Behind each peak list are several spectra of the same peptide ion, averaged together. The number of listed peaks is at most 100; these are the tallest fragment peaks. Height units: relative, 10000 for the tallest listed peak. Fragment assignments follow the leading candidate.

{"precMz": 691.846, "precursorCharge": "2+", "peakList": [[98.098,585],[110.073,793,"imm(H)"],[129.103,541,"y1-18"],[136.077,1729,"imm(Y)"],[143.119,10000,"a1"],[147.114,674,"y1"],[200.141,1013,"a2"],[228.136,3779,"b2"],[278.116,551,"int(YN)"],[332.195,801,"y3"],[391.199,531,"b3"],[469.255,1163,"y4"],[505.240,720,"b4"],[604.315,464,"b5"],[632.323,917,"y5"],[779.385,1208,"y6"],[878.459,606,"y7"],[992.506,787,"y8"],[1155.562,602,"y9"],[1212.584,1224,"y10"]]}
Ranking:
#1 [Carbamidomethyl]-LGYNVFYHGQK	99%
Modifications: carbamidomethylation on the N-terminus; Intensity explained: 98%; Cleavages seen: 9 of 10; Residues the ladder does not order: G9-Q10

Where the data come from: Origin (species): Escherichia coli. Note that fragmentation was by HCD.